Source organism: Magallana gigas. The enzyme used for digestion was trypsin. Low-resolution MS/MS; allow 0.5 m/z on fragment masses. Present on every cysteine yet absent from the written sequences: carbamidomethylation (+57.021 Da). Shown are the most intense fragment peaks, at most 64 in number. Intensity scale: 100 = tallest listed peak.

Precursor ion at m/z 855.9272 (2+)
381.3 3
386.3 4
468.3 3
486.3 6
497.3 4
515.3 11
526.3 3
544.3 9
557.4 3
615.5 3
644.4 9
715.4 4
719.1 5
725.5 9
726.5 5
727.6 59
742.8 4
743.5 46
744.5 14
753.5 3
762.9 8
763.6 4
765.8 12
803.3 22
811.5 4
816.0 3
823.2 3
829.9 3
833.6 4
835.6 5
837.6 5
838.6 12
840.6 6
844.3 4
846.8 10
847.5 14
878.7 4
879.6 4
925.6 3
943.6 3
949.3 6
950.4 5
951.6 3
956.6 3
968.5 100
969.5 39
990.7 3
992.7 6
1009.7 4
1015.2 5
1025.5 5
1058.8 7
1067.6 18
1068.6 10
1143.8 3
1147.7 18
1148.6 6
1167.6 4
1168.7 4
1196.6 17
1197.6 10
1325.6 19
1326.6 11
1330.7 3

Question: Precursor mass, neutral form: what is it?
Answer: 1709.840 Da, where the mass equals 2 times (m/z − 1.00728).

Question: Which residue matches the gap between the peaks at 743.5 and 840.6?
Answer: That is a gap of 97.1, so it matches proline (P) (residue mass 97.1).

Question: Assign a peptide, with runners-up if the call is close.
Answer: WAKEEVPNNVYSFK, 99%

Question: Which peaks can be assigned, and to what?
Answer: 381.3 [y(3)]; 386.3 [b(3)]; 497.3 [b(4)-18]; 515.3 [b(4)]; 544.3 [y(4)]; 644.4 [b(5)]; 715.4 [a(6)]; 725.5 [b(6)-18]; 727.6 [y(12)^2]; 743.5 [b(6)]; 744.5 [b(6) iso1]; 762.9 [y(13)^2]; 840.6 [b(7)]; 846.8 [p-18^2]; 968.5 [y(8)]; 969.5 [y(8) iso1]; 1067.6 [y(9)]; 1167.6 [b(10)]; 1196.6 [y(10)]; 1197.6 [y(10) iso1]; 1325.6 [y(11)]; 1326.6 [y(11) iso1]; 1330.7 [b(11)]

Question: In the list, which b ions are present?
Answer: b3, b4, b5, b6, b7, b10 and b11.

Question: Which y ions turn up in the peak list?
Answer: y3, y4, y8, y9, y10, y11, y12 and y13.

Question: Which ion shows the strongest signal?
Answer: m/z 968.5 represents y(8), namely the last 8 residues (PNNVYSFK), charge 1+.

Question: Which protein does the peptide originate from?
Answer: Uncharacterized protein (A0A8W8M1D6), residues 436 to 449 (not unique: other genes encoding it, 4).